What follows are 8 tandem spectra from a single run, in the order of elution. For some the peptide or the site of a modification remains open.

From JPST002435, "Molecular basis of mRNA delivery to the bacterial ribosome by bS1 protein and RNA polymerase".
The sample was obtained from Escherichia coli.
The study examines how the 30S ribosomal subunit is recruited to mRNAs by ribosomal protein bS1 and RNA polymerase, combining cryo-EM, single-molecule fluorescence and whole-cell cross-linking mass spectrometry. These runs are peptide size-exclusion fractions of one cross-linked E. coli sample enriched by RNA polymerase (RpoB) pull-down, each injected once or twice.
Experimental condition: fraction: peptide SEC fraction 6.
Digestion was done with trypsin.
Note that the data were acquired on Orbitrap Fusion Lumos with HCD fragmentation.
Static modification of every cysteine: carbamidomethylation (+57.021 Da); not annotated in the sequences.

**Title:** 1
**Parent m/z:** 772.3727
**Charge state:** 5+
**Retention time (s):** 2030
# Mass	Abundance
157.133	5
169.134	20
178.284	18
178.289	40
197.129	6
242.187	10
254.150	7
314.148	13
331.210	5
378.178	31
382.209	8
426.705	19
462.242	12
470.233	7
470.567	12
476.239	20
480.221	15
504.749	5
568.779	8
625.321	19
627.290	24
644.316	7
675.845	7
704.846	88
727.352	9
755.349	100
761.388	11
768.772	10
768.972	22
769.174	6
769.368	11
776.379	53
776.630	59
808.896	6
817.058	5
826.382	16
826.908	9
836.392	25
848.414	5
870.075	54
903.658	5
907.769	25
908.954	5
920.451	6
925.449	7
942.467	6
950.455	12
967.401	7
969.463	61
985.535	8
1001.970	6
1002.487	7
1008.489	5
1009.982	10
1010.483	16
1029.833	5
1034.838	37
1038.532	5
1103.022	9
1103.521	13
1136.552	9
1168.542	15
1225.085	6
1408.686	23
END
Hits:
1) HLNDFQPVGQLTGCTHAAAWMLPSGELVGGHEDVGR at M+1: 99%
Bonds covered: 18 of 35 | Protein: Sulfur carrier protein FdhD (fdhD, Q8X8B5) | Measured neutral mass: 3856.827 Da (M+1 peak) | Order not shown by the fragments: H1-D4, G13-A19, P23-E26, G30-D33, V34-R36
Interpreted peaks: 755.35 -> b6 | 704.85 -> y14^2+ | 969.46 -> y28^3+ | 870.08 -> y25^3+ | 1034.84 -> y30^3+ | 378.18 -> b6^2+ | 907.77 -> y26^3+ | 836.39 -> y24^3+ | 627.29 -> b5 | 1408.69 -> y14 | 768.97 -> prec-17^5+ M+1 | 476.24 -> b8^2+ | 169.13 -> internal PV-28 | 625.32 -> b11^2+ | 426.71 -> b7^2+ | 826.38 -> y8 | 1010.48 -> b19^2+ M+1 | 480.22 -> b4 | 1168.54 -> b21^2+ | 1103.52 -> b20^2+ M+1 | 314.15 -> b5^2+ | 950.46 -> y27^3+ | 470.57 -> y14^3+ M+1 | 761.39 -> y15^2+ | 769.37 -> y7 | 768.77 -> prec-17^5+ | 1009.98 -> b19^2+ | 826.91 -> y16^2+ | 1136.55 -> b10 | 1103.02 -> b20^2+ | 727.35 -> a6 | 382.21 -> internal QPVG | 568.78 -> b10^2+ | 675.85 -> b12^2+ | 470.23 -> y14^3+ | 925.45 -> y9 | 1002.49 -> y29^3+ | 254.15 -> internal PVG | 197.13 -> internal PV | 1225.09 -> b22^2+ | 769.17 -> prec-17^5+ M+2 | 1038.53 -> y10 | 1008.49 -> b9 | 504.75 -> b9^2+ | 331.21 -> y3 | 817.06 -> b22^3+

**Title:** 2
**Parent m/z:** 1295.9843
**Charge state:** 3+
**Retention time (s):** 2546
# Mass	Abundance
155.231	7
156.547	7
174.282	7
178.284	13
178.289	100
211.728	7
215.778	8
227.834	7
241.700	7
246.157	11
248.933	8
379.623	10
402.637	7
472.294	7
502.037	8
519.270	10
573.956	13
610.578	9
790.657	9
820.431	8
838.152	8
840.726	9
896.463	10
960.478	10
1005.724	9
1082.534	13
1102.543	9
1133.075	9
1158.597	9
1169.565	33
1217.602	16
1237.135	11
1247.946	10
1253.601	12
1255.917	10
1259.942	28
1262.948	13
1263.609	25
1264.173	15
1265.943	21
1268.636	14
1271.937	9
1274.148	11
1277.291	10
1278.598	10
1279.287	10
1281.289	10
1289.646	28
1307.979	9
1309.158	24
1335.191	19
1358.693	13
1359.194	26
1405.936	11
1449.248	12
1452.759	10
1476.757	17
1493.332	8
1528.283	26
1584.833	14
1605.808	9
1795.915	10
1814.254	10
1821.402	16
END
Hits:
1) ENSPTLEINHRPLATMGVENQTLAVSFTTLCVDAR at M+1: 60%
Measured neutral mass: 3884.931 Da (M+1 peak)
Interpreted peaks: 1169.57 -> y10 | 1289.65 -> prec-18^3+ | 1359.19 -> b25^2+ M+1 | 1309.16 -> b24^2+ | 1268.64 -> y11 | 1082.53 -> y9 | 1358.69 -> b25^2+ | 246.16 -> y2 | 1452.76 -> y13 | 1795.92 -> y16 | 1102.54 -> b20^2+

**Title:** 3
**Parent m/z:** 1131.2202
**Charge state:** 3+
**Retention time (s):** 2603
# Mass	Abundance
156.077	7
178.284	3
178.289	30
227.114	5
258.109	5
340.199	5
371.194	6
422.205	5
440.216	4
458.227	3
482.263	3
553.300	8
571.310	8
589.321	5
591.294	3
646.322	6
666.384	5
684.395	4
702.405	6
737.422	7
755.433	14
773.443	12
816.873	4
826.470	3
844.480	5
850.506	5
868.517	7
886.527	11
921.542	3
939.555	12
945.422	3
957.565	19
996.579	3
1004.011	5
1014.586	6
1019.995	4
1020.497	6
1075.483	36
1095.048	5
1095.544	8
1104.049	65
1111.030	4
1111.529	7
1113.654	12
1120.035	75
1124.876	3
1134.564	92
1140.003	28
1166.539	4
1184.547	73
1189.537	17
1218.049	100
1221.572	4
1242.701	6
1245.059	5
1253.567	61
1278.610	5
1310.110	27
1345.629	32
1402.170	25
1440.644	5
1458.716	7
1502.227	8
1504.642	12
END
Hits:
1) TSSLSILAIAGVEPYQEKPGEEYM[Oxidation]NEAQLAH: 95%
2) TSSLSILAIAGVEPYQEKP[Oxidation]GEEYMNEAQLAH: 5%
Bonds covered: 16 of 30 | Protein: RNA polymerase-binding transcription factor DksA (dksA, P0ABS3) | Measured neutral mass: 3390.639 Da | Order not shown by the fragments: T1-L4, P14-Y15, Q16-E17, P19-Q28
Interpreted peaks, assuming the first: 1218.05 -> y21^2+ | 1253.57 -> y22^2+ | 1075.48 -> y18^2+ | 1345.63 -> y24^2+ | 1140.00 -> y19^2+ | 1310.11 -> y23^2+ | 1402.17 -> y25^2+ | 957.57 -> b10 | 1189.54 -> y20^2+ | 755.43 -> b8-18 | 773.44 -> b8 | 939.56 -> b10-18 | 1504.64 -> y13 | 1113.65 -> b12 | 886.53 -> b9 | 571.31 -> b6-18 | 1502.23 -> y27^2+ | 868.52 -> b9-18 | 156.08 -> y1 | 1458.72 -> y26^2+ | 1242.70 -> b13 | 1014.59 -> b11 | 646.32 -> internal PYQEK | 371.19 -> b4-18 | 702.41 -> b7 | 1440.64 -> y13-64 | 258.11 -> b3-18 | 340.20 -> y3 | 1245.06 -> y22-17^2+ | 589.32 -> b6 | 227.11 -> y2 | 816.87 -> y14^2+ | 684.40 -> b7-18 | 1221.57 -> y22-64^2+ | 458.23 -> b5-18 | 996.58 -> b11-18 | 945.42 -> y16^2+

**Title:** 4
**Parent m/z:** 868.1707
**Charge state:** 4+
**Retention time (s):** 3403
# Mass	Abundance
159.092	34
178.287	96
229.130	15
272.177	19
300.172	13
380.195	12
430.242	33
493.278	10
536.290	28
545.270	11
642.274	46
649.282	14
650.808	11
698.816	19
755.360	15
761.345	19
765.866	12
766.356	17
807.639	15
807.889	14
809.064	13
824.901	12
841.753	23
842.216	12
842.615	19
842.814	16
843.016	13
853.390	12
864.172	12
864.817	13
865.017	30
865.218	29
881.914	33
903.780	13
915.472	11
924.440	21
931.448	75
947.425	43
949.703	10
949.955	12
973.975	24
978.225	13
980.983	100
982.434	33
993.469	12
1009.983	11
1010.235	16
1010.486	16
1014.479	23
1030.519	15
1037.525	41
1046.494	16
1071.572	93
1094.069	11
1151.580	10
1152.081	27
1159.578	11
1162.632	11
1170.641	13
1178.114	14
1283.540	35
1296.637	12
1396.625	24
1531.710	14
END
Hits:
1) LEHLCEAEWDLLVVDE[Methyl]AHHLVWSEDAPSR: 60%
2) LEHLCEAEWDLLVVD[Methyl]EAHHLVWSEDAPSR: 25%
Protein: RNA polymerase-associated protein RapA (rapA, P60241) | Measured neutral mass: 3468.654 Da
Interpreted peaks, assuming the first: 980.98 -> y17^2+ | 931.45 -> y16^2+ | 642.27 -> b10^2+ | 947.43 -> y8 | 1037.53 -> y18^2+ | 1283.54 -> b10 | 159.09 -> immonium W | 430.24 -> y4 | 982.43 -> b8 | 881.91 -> y15^2+ | 1152.08 -> y20^2+ M+1 | 1396.63 -> b11 | 841.75 -> b21^3+ | 761.35 -> y7 | 698.82 -> b11^2+ | 1010.49 -> b17-18^2+ M+1 | 1046.49 -> y9 | 755.36 -> b12^2+ | 807.64 -> y27^4+ | 807.89 -> y27^4+ M+1 | 903.78 -> b22^3+ | 1296.64 -> y11 | 853.39 -> b7 | 380.20 -> b3 | 1094.07 -> y19^2+ | 545.27 -> y5 | 1159.58 -> y10 | 1009.98 -> b17-18^2+ | 493.28 -> b4 | 1151.58 -> y20^2+

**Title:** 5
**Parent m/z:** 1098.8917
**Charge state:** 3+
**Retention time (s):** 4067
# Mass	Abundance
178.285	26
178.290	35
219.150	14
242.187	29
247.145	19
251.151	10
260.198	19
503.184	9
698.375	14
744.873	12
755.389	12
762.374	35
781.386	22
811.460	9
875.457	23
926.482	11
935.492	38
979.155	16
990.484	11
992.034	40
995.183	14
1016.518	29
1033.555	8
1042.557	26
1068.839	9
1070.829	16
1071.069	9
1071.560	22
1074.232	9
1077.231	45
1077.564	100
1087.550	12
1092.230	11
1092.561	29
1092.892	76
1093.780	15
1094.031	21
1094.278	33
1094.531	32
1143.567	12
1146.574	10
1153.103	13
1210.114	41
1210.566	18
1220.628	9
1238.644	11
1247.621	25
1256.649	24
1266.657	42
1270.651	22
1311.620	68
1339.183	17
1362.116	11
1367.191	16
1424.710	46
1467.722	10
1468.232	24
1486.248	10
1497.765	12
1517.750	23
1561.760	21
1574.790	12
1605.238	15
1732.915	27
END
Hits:
1) FVLSNGHGSMLIYSLLHLTGYDLPM[Oxidation]EELK at M+1: 98%
Bonds covered: 15 of 28 | Protein: Transketolase 1 (tktA, P27302) | Measured neutral mass: 3293.653 Da (M+1 peak) | Order not shown by the fragments: F1-V2, S4-N5, G6-H7, G8-L11, Y13-L16, P24-E27, L28-K29
Interpreted peaks: 1077.56 -> prec-64^3+ M+1 | 1092.89 -> prec-17^3+ | 1311.62 -> y11 | 1424.71 -> y12 | 1077.23 -> prec-64^3+ | 1266.66 -> b23^2+ | 1210.11 -> b22^2+ | 992.03 -> b18^2+ | 935.49 -> b17^2+ | 762.37 -> y6 | 1092.56 -> prec-18^3+ | 1016.52 -> y27^3+ | 242.19 -> y2-18 | 1732.92 -> b16 | 1042.56 -> b19^2+ | 1247.62 -> y11-64 | 1468.23 -> y26^2+ M+1 | 1256.65 -> b12 | 875.46 -> y7 | 1517.75 -> b27^2+ | 781.39 -> y13^2+ | 1561.76 -> y13 | 247.15 -> b2 | 260.20 -> y2 | 1210.57 -> y10 | 1367.19 -> y24^2+ | 698.38 -> y6-64 | 219.15 -> a2 | 1143.57 -> b11 | 744.87 -> b14-18^2+ | 1497.77 -> y13-64 | 755.39 -> b7 | 990.48 -> y8 | 1238.64 -> b12-18 | 926.48 -> b17-18^2+ | 1146.57 -> y10-64 | 251.15 -> internal LH | 1467.72 -> y26^2+ | 503.18 -> internal PM[Oxidation]EE | 1071.07 -> b20^2+ | 811.46 -> y7-64 | 1033.56 -> b19-18^2+

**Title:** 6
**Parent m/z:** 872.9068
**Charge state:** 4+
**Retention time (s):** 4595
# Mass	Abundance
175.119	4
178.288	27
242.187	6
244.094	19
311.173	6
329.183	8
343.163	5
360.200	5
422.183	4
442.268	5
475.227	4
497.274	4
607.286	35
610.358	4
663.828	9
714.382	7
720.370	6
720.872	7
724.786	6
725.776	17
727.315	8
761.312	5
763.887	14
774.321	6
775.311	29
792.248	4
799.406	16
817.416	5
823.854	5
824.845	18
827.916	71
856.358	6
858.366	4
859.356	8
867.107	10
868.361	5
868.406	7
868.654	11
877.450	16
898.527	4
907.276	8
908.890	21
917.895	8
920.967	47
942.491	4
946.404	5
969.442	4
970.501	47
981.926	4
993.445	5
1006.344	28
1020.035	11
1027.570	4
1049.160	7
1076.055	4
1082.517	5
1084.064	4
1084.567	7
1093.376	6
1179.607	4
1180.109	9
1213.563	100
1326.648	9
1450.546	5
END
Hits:
1) DQVDYM[Oxidation]DVSTQQVVSVGASLIPFLEHDDANR + an aluminium ion in place of three protons (+23.958 Da) (site open): 90%
Protein: DNA-directed RNA polymerase subunit beta (rpoB, P0A8V4) | Measured neutral mass: 3487.598 Da
Interpreted peaks: 1213.56 -> y10 | 827.92 -> y15^2+ | 970.50 -> y18^2+ | 920.97 -> y17^2+ | 607.29 -> y10^2+ | 1006.34 -> b8 | 244.09 -> b2 | 877.45 -> y16^2+ | 799.41 -> y14^2+ | 763.89 -> y13^2+ | 868.65 -> prec-17^4+ | 1020.04 -> y19^2+ | 1326.65 -> y11 | 663.83 -> y11^2+ | 329.18 -> internal GASL | 907.28 -> b7 | 727.32 -> y6 | 720.87 -> y12^2+ M+1 | 868.41 -> prec-18^4+ | 1084.57 -> y20^2+ M+1 | 1093.38 -> b9 | 856.36 -> y7 | 720.37 -> y12^2+ | 1082.52 -> y29^3+ | 343.16 -> b3 | 360.20 -> y3 | 1450.55 -> b12 | 1084.06 -> y20^2+ | 969.44 -> y8 | 175.12 -> y1 | 475.23 -> y4

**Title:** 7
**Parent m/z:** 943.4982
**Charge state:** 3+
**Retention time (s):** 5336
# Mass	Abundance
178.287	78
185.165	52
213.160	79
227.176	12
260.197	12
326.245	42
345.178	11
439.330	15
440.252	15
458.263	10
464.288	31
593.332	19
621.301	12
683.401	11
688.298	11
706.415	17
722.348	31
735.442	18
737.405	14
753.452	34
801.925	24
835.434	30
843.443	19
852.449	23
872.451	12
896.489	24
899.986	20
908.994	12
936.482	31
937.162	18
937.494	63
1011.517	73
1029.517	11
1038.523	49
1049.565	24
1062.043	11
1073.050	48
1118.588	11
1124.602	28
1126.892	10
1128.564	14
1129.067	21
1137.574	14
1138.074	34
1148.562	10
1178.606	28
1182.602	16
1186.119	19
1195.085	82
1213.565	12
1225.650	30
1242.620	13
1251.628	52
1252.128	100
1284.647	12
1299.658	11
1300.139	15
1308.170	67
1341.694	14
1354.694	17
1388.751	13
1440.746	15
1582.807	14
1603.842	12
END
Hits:
1) SLGSLPVVPLSM[Oxidation]ENPIELTLTEW[Dioxidation]VR: 35%
Measured neutral mass: 2827.473 Da
Interpreted peaks: 937.49 -> prec-18^3+ | 1038.52 -> y17^2+ | 753.45 -> b8 | 722.35 -> y5 | 936.48 -> y7 | 835.43 -> y6 | 1178.61 -> y9 | 1049.57 -> y8 | 1186.12 -> y20^2+ | 735.44 -> b8-18 | 440.25 -> b5-18 | 1440.75 -> b14 | 1388.75 -> y11 | 621.30 -> y4 | 1029.52 -> y17-18^2+ | 688.30 -> internal PLSM[Oxidation]EN | 345.18 -> b4 | 458.26 -> b5

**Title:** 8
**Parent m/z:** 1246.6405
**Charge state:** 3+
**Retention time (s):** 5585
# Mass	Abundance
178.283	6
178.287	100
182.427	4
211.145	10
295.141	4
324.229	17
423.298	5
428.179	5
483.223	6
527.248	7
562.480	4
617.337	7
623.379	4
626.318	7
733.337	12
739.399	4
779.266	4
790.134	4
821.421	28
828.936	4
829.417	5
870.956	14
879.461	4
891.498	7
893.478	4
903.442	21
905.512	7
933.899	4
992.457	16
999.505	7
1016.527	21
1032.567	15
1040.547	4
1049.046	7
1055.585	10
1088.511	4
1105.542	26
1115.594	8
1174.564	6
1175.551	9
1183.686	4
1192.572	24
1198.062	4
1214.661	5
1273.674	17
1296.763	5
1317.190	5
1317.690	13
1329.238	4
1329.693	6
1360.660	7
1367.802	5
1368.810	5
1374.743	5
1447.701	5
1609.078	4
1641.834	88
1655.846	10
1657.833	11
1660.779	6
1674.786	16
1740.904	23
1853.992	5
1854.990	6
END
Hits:
1) ALMM[Oxidation]STNNILSPANGE[Methyl]PIIVPSQDVVLGLYYMTR: 20%
2) ALM[Oxidation]MSTNNILSPANGE[Methyl]PIIVPSQDVVLGLYYMTR: 15%
Measured neutral mass: 3736.900 Da
Interpreted peaks, assuming the first: 1641.83 -> y14 | 821.42 -> y14^2+ | 1105.54 -> b10 | 1192.57 -> b11 | 1740.90 -> y15 | 903.44 -> y7 | 1016.53 -> y8 | 1273.67 -> y23^2+ | 324.23 -> internal PII | 992.46 -> b9 | 1674.79 -> b16 | 1032.57 -> y18^2+ | 870.96 -> y15^2+ | 1317.69 -> y24^2+ M+1 | 733.34 -> y5 | 211.15 -> internal PI | 1175.55 -> b11-17 | 1115.59 -> y9 | 626.32 -> internal PSQDVV | 999.51 -> y8-17 | 527.25 -> internal PSQDV | 1360.66 -> b13 | 1854.99 -> y16 M+1 | 1174.56 -> b11-18 | 1329.69 -> y11 | 483.22 -> internal PANGE[Methyl] | 423.30 -> internal PIIV | 428.18 -> internal PSQD | 1317.19 -> y24^2+ | 1214.66 -> y10 | 1853.99 -> y16 | 1088.51 -> b10-17